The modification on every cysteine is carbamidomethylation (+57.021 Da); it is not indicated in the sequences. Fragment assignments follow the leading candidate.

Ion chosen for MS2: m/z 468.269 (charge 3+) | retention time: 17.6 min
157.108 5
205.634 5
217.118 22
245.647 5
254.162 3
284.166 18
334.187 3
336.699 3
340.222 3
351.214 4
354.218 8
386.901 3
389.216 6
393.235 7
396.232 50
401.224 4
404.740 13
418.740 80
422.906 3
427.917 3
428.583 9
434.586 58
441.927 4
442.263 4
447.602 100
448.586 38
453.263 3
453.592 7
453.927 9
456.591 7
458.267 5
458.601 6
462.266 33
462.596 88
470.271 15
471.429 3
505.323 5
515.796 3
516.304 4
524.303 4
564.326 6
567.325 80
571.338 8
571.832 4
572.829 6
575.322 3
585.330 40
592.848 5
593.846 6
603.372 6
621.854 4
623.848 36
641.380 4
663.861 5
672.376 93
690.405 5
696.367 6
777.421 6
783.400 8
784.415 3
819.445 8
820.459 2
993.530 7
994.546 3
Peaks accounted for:
217.118 y2
470.271 y4
567.325 y5
284.166 y5^2+
696.367 y6
783.400 y7
993.530 y9
575.322 y10^2+
623.848 y11^2+
254.162 b2
205.634 b3^2+
354.218 b6^2+
418.740 b7^2+
515.796 b9^2+
593.846 b10^2+
393.235 b3-17
245.647 b4-17^2+
603.372 b5-17
690.405 b6-17
819.445 b7-17
585.330 b10-17^2+
462.266 prec-18^3+
462.596 prec-17^3+
351.214 int(PRP)
Best candidate: RPRPLSEPPRPT
Est. probability: 99%
Competing matches: nothing close
PTMs: none
Elemental formula: C61H103N21O17
Monoisotopic mass: 1401.7841 Da
Residues whose order the peaks leave open: P4-L5, P11-T12

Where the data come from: Conditions of this sample: run type: standard. Acquired with HCD fragmentation. The sample consists of synthetic peptides.